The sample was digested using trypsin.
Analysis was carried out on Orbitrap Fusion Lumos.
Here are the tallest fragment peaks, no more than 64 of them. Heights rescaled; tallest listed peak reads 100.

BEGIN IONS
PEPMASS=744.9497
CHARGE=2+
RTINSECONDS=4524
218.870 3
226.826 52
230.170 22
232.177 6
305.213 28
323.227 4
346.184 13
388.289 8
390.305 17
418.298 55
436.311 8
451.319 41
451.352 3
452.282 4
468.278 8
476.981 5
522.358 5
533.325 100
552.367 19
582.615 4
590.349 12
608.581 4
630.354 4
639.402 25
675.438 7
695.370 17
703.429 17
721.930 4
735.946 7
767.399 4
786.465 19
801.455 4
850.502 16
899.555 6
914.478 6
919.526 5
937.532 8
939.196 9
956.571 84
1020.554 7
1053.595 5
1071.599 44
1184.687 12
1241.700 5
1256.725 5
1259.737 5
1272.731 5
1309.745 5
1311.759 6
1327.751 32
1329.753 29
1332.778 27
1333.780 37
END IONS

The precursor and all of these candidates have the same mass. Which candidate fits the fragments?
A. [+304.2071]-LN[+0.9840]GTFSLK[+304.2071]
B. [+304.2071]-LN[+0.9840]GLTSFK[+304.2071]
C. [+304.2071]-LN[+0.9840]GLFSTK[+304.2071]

Best fit: C

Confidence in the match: 99%
Peaks accounted for: 305.21 tag ion, 390.31 a1+, 418.30 b1+, 451.32 y1+, 533.33 b2+, 552.37 y2+, 590.35 b3+, 639.40 y3+, 675.44 a4+, 703.43 b4+, 735.95 precursor-H2O++, 786.47 y4+, 850.50 b5+, 899.56 y5+, 919.53 b6-H2O+, 937.53 b6+, 956.57 y6+, 1020.55 b7-H2O+, 1053.60 y7-H2O+, 1071.60 y7+